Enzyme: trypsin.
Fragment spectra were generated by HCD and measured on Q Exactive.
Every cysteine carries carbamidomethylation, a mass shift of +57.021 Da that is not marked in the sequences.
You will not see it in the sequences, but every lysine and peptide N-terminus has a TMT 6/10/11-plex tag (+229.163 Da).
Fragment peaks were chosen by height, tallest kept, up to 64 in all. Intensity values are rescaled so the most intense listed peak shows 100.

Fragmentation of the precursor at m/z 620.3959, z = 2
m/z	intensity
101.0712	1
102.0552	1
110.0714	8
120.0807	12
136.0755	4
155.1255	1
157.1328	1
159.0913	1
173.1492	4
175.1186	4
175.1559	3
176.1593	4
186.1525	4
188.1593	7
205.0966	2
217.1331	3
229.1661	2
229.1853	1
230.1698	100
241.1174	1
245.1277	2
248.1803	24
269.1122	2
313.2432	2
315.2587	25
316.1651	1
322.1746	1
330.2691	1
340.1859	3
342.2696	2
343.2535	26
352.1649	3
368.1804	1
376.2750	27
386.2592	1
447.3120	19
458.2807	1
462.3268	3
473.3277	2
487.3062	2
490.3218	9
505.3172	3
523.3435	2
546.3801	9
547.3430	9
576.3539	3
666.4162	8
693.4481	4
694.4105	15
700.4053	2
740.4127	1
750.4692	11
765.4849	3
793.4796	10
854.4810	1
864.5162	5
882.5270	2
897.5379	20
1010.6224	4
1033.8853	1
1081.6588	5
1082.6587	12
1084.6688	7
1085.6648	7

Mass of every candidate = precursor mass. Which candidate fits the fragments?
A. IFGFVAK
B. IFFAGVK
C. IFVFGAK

Answer: A

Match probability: 99%
Fragment ions: 230.1698 (tag ion), 376.2750 (y1), 343.2535 (b1), 315.2587 (a1), 897.5379 (y6), 447.3120 (y2), 694.4105 (b4), 120.0807 (immonium F), 750.4692 (y5), 793.4796 (b5), 546.3801 (y3), 547.3430 (b3), 490.3218 (b2), 666.4162 (a4), 864.5162 (b6), 693.4481 (y4), 352.1649 (int(FGF)), 462.3268 (a2), 765.4849 (a5), 205.0966 (int(FG))